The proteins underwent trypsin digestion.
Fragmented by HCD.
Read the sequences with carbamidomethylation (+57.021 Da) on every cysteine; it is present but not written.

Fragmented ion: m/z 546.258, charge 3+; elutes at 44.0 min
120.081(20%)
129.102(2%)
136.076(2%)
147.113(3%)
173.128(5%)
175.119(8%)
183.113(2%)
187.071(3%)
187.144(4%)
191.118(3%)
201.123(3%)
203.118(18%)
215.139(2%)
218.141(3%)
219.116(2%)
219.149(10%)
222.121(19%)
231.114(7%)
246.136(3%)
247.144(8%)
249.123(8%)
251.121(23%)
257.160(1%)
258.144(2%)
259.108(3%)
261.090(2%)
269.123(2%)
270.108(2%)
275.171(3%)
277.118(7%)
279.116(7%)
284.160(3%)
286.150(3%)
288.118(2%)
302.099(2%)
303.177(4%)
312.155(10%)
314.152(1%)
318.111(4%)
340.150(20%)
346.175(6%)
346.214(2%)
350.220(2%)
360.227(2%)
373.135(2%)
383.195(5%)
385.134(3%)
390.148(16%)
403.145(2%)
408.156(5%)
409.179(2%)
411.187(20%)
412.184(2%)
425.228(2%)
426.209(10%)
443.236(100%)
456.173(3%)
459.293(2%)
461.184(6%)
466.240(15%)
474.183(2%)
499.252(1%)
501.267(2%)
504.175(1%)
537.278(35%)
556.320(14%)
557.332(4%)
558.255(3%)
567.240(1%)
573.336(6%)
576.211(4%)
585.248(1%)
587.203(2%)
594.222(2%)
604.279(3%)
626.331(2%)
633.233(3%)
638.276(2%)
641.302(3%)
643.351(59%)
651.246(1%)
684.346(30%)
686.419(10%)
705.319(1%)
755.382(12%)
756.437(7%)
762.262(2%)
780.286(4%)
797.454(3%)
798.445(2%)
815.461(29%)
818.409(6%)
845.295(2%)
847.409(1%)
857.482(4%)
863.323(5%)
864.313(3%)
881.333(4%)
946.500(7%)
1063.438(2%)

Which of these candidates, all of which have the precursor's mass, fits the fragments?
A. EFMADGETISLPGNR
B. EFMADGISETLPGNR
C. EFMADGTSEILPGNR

A, i.e. EFMADGETISLPGNR. Matched b and y ions per candidate: 13 for A, 8 for B and 9 for C.

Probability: 0.99
Assigned peaks: immonium F 120.081 | int. IS-CO 173.128 | y1 175.119 | int. IS-H2O 183.113 | int. AD 187.071 | int. TI-CO 187.144 | int. IS 201.123 | int. TI 215.139 | y4(2+) 222.121 | a2 249.123 | int. FM-CO 251.121 | b2-H2O 259.108 | int. PGN 269.123 | int. GET-H2O 270.108 | b2 277.118 | int. FM 279.116 | int. GET 288.118 | int. DGE 302.099 | int. MAD 318.111 | int. ADGE 373.135 | b3-H2O 390.148 | int. DGET 403.145 | b3 408.156 | y4-H2O 425.228 | y4-NH3 426.209 | y4 443.236 | b4-H2O 461.184 | y5 556.320 | b5-H2O 576.211 | b5 594.222 | y6-NH3 626.331 | b6-H2O 633.233 | y6 643.351 | b6 651.246 | y7 756.437 | b7 780.286 | y8 857.482 | b8-H2O 863.323 | b8 881.333 | b10-H2O 1063.438